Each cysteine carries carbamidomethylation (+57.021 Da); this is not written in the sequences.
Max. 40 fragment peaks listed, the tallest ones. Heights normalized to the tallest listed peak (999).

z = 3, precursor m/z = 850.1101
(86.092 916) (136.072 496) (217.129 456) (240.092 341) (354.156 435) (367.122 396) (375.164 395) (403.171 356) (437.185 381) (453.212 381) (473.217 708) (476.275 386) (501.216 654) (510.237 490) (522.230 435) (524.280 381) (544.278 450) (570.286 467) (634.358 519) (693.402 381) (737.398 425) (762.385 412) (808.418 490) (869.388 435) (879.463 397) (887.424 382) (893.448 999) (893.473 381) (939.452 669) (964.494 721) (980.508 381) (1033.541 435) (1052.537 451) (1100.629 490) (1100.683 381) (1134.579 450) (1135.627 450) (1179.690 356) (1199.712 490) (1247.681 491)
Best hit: EPTTESLQALCALGLAMQDATLSK
ID confidence: 0.60
Close rivals: none
Precursor neutral mass: 2547.308 Da
What each peak is: y6 634.358, y7 762.385, b8-NH3 869.388, y8 893.448, b9-H2O 939.452, y9 964.494, b10-H2O 1052.537, y11 1134.579, y12 1247.681

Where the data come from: Sample source (organism): Homo sapiens. Peptides were identified with three search engines combined by a search-engine-independent score at 1% false discovery rate. Runs appear to be repeated analyses of one cell line without experimental groups. The sample: strain: TIG-120; material: dermal fibroblast cells. The digestion used trypsin. The instrument was TripleTOF 5600.